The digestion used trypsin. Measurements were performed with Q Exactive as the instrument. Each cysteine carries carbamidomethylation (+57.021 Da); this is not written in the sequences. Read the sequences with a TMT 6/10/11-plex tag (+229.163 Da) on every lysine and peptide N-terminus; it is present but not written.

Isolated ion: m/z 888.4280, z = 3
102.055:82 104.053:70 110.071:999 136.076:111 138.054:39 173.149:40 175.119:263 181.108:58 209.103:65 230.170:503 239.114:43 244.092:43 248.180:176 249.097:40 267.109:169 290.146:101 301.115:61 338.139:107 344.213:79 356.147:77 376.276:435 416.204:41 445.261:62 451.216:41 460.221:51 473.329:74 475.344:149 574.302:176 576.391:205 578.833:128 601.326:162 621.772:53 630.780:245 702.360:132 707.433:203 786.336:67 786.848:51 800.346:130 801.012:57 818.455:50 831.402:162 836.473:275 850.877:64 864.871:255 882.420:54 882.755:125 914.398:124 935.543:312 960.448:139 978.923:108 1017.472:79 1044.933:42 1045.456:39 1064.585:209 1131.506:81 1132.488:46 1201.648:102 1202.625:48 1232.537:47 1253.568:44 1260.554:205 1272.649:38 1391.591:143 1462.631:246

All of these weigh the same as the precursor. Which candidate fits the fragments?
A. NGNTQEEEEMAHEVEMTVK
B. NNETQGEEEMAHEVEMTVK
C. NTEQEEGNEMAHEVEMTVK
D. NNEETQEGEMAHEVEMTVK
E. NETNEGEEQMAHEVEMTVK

Select C (NTEQEEGNEMAHEVEMTVK).

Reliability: high, 99%
Matched peaks: imm H = 110.071, tag ion = 230.170, y1 = 376.276, y6 = 935.543, y5 = 836.473, b13²⁺ = 864.871, b11 = 1462.631, y7 = 1064.585, y3 = 576.391, b9 = 1260.554, y4 = 707.433, b3 = 574.302, int HE = 267.109, y8²⁺ = 601.326, b5 = 831.402, y2 = 475.344, b10 = 1391.591, b6 = 960.448, b4 = 702.360, b12²⁺ = 800.346, p-NH3³⁺ = 882.755, b14²⁺ = 914.398, b15²⁺ = 978.923, y8 = 1201.648, imm E = 102.055, b8 = 1131.506, b7 = 1017.472, b1 = 344.213, imm M = 104.053, int AH = 209.103, b2 = 445.261, int EGN = 301.115, int AH-CO = 181.108, p-H2O³⁺ = 882.420, y5-H2O = 818.455, int NE = 244.092, int HE-CO = 239.114, int HE-H2O = 249.097